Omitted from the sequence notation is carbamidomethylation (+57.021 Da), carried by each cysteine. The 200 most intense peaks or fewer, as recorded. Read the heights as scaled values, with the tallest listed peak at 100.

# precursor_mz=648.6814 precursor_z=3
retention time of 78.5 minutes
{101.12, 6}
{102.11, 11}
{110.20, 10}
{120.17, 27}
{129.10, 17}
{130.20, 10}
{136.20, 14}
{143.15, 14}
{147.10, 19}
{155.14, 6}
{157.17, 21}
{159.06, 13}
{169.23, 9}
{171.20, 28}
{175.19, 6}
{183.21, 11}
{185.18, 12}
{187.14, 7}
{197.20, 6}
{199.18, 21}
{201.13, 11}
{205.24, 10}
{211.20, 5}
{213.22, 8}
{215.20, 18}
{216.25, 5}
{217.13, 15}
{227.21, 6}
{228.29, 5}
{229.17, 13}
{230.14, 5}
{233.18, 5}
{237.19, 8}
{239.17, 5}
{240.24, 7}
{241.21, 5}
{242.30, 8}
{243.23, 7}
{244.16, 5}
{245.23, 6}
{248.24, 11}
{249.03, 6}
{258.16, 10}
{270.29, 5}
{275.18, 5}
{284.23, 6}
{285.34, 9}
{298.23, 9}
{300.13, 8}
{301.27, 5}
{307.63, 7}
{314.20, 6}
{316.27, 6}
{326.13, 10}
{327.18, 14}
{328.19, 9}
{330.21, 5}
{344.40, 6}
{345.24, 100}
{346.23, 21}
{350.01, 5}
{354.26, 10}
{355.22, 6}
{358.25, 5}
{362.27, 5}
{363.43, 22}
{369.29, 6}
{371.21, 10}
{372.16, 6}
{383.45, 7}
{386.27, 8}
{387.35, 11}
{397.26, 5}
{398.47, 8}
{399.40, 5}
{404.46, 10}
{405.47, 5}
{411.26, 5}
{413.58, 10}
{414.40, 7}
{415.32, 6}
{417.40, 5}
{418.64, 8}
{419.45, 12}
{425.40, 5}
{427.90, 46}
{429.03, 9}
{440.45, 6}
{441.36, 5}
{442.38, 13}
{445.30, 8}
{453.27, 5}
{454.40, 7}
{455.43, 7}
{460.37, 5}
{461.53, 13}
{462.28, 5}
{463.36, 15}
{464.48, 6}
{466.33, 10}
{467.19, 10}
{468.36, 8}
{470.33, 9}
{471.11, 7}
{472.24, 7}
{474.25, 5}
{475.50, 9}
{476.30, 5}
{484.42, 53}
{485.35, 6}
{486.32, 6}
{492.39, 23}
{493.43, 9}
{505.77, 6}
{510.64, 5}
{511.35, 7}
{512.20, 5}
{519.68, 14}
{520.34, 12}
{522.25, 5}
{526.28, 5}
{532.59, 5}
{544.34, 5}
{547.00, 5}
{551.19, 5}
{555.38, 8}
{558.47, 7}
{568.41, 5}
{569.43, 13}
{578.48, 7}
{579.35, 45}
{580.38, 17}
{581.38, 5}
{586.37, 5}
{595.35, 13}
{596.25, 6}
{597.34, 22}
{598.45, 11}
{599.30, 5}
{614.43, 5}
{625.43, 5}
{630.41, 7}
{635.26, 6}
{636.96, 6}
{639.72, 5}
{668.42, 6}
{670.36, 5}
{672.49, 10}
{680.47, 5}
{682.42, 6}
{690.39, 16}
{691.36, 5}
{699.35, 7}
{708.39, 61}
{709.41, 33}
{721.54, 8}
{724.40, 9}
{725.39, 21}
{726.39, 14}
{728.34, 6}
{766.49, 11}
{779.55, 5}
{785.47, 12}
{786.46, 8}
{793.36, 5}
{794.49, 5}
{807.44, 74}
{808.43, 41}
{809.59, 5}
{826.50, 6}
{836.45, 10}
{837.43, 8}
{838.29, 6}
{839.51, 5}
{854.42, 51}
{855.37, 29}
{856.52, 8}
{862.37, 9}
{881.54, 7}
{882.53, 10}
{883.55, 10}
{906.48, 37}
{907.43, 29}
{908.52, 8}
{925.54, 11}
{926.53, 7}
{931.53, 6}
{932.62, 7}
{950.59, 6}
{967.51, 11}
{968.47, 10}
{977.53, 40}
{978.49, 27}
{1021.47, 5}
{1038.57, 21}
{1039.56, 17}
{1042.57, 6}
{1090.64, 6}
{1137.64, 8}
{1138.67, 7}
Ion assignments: 345.24 y3, 807.44 y7, 708.39 y6, 484.42 b8(2+), 854.42 b7, 427.90 b7(2+), 579.35 y5, 808.43 y7 iso1, 977.53 y9, 906.48 y8, 709.41 y6 iso1, 855.37 b7 iso1, 978.49 y9 iso1, 120.17 Imm-F, 492.39 y4, 597.34 b5, 363.43 b6(2+), 1038.57 b9, 725.39 b6, 147.10 y1, 1039.56 b9 iso1, 129.10 y1-H2O, 580.38 y5 iso1, 690.39 y6-H2O, 327.18 y3-H2O, 569.43 b10(2+), 185.18 b3(2+), 967.51 b8, 598.45 b5 iso1, 248.24 y2, 467.19 b4-NH3, 836.45 b7-H2O, 493.43 y4 iso1, 1137.64 b10, 1138.67 b10 iso1, 369.29 b3, 1090.64 y10
Suggested sequence: (+26.02)-VKDDLQELAVVESFPTK
Confidence: 85%
Precursor mass error: -1.4 ppm
Precursor neutral mass: 1943.022 Da

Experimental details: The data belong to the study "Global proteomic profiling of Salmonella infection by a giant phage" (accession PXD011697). Recorded for this sample: organism: Salmonella enterica serovar Typhimurium; material: cells; medium: M9CA medium with glucose. The peptides come from proteins digested with trypsin. Instrument for these spectra: Orbitrap Fusion Lumos. Fragment m/z values are accurate only to about 0.5.